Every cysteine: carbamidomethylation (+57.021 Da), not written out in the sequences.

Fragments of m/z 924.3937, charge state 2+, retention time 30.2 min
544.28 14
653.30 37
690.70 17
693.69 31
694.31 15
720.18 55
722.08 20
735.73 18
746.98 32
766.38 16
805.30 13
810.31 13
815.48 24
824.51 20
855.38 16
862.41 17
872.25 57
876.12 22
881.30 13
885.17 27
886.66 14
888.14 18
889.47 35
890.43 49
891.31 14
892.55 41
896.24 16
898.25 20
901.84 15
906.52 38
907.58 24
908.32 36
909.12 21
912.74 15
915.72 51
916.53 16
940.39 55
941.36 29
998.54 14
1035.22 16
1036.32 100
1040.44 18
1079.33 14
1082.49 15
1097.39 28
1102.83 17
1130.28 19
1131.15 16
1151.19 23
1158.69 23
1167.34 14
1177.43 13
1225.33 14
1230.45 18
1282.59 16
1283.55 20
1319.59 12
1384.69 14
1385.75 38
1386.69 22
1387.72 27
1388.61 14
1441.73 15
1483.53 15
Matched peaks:
ion	m/z
y(5)	653.30
y(6)	766.38
y(15)++	815.48
b(9)-H2O	890.43
b(9)-H2O M+1	891.31
b(9)	908.32
parent-H2O++	915.72
y(8)	940.39
y(8) M+1	941.36
b(11)	1082.49
b(12)-H2O	1177.43
y(11)	1225.33
y(12)	1282.59
Candidate: SMEFAGEGVSSLTM(ox)DDR
Posterior probability: 90%
Modifications: oxidation on M14; Molecular formula: C74H118N20O31S2; Error: +0.8 ppm; Share of listed intensity explained: 24%; Bond coverage: 6 of 16; Protein: 3-isopropylmalate dehydratase large subunit (leuC, A0AAC9QY92); Protein positions: 195-211; Protein's organism: Eubacterium limosum; Precursor neutral mass: 1846.773 Da

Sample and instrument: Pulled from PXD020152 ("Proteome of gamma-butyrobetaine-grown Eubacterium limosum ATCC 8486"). Species sampled: Eubacterium limosum. Recorded for this sample: strain: ATCC 8486; genome: CP019962.1; material: cells; treatment: gamma-butyrobetaine as growth substrate; dose: 50 mM; medium: defined anaerobic low salt medium. The peptides result from digestion with trypsin. The mass spectrometer used for acquisition was Orbitrap Fusion. MS2 resolution: low (0.5 m/z tolerance).